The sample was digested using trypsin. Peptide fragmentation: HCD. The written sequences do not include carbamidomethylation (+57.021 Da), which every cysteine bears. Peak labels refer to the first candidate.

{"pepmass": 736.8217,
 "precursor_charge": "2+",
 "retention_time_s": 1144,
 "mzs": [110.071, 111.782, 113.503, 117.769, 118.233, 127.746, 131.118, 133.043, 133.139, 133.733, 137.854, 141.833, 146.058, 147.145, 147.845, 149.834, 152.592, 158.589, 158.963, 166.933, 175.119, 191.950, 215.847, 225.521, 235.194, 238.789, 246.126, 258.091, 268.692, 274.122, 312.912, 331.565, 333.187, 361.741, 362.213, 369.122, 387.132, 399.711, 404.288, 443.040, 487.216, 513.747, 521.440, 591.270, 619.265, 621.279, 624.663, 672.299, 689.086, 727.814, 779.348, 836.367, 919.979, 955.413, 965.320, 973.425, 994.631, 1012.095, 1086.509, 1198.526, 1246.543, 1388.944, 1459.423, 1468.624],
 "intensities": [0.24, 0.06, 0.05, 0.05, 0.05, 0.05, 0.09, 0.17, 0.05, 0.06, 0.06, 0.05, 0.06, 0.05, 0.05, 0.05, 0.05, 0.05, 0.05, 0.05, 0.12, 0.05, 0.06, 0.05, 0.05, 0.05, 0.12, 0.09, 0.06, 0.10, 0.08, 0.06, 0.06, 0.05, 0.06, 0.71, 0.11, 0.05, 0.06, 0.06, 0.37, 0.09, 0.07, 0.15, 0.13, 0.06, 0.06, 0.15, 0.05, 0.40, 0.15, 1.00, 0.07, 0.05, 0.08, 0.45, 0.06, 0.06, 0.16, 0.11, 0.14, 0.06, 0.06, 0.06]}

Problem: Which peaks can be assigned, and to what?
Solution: 110.071 is Imm-H, 133.043 is Imm-C(cam), 175.119 is y1, 246.126 is internal CL-CO, 258.091 is internal PC, 274.122 is internal CL, 333.187 is y3, 369.122 is b3-H2O, 387.132 is b3, 487.216 is y9++, 619.265 is b5-H2O, 621.279 is y5, 672.299 is y12++, 727.814 is p-H2O++, 779.348 is y7, 836.367 is y8, 955.413 is y9-H2O, 973.425 is y9, 1086.509 is y10, 1246.543 is y11

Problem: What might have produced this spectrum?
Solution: EPCLHGGTCQGTR (99%)